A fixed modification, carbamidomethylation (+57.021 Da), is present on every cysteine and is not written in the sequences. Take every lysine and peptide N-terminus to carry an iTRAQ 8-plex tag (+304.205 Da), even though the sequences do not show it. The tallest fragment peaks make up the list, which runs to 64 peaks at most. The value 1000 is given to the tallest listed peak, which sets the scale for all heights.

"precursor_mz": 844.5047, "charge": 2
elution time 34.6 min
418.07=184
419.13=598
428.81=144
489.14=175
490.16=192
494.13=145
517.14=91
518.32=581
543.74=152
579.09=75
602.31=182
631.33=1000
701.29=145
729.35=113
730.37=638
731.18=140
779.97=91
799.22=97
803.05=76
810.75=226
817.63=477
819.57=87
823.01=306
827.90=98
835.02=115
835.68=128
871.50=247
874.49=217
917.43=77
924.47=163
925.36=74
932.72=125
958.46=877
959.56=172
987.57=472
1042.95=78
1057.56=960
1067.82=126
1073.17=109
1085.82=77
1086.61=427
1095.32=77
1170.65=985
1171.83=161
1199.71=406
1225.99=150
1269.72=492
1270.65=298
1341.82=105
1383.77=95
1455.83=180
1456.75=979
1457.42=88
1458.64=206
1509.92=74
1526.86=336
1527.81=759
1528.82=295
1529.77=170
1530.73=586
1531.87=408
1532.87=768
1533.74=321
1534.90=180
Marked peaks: 418.07 [y4] | 489.14 [y5] | 602.31 [y6] | 701.29 [y7] | 871.50 [y9] | 958.46 [y10] | 1057.56 [y11] | 1170.65 [y12] | 1269.72 [y13] | 419.13 [b1] | 518.32 [b2] | 631.33 [b3] | 730.37 [b4] | 817.63 [b5] | 874.49 [b6] | 987.57 [b7] | 1086.61 [b8] | 1199.71 [b9] | 1341.82 [b11] | 1456.75 [b12] | 490.16 [a2] | 835.68 [p-H2O 2+] | 731.18 [b4 13C] | 959.56 [y10 13C] | 1171.83 [y12 13C] | 1270.65 [y13 13C]
Peptide call: NVIVSGIVLAADGR (0.99)
PTMs: only the fixed ones; Elemental formula: C67[13C]7H130N21[15N]O22; Precursor mass error: +0.8 ppm; Matched intensity: 60%; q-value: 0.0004; Source protein: Isoleucine--tRNA ligase, cytoplasmic (ILS1, P09436); Location: 588-601; Species: Saccharomyces cerevisiae; Measured neutral mass: 1686.995 Da

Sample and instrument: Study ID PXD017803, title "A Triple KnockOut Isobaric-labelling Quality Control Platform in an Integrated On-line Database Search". Organism(s): Saccharomyces cerevisiae. Yeast digests labelled with TMTpro following the SL-TMT protocol; analysed on Orbitrap Fusion/Fusion Lumos by real-time search SPS-MS3 or high-resolution MS2. The protease here was trypsin. The experiment used CID for fragmentation. Fragments were measured at unit resolution, so match them within 0.5 m/z.